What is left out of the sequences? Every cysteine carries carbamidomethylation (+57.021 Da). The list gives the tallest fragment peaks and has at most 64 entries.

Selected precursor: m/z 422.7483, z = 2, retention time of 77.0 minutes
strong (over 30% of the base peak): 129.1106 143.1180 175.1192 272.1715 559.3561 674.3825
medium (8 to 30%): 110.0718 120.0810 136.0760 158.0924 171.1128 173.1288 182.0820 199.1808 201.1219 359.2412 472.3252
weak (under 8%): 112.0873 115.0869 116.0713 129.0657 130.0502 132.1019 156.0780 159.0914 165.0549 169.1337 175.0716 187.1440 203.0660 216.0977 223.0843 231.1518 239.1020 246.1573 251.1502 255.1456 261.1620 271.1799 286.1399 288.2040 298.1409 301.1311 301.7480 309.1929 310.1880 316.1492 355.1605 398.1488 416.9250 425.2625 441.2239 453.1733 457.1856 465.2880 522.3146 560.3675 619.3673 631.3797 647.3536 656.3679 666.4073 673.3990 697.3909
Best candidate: GLDSIIAR
Confidence in the match: very high
Error: +0.7 ppm | Matched intensity: 53% | Protein: NEDD8-activating enzyme E1 catalytic subunit (UBA3, Q8TBC4) | Position in protein: 165-172 | Precursor neutral mass: 843.482 Da | Order not fixed by the main ion series: G1-L2
What each peak is: 112.09 imm(R-NH3), 143.12 a2, 158.09 y1-NH3, 171.11 b2, 173.13 int. SI-CO, 175.07 int. DS-CO, 175.12 y1, 201.12 int. SI, 203.07 int. DS, 246.16 y2, 271.18 y5-H2O++, 286.14 b3, 298.14 int. LDS-H2O, 316.15 int. LDS, 355.16 b4-H2O, 359.24 y3, 472.33 y4, 559.36 y5, 656.37 y6-H2O, 674.38 y6

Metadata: Source organism: Homo sapiens. The sample: material: brain tissue, entorhinal cortex; clinical group: Alzheimer's disease (Braak stage III-IV); extract: NAS-d3 chemical acetylation, unenriched peptides (global proteome and acetylome). Proteolysis: trypsin. These are HCD spectra acquired on Q Exactive HF.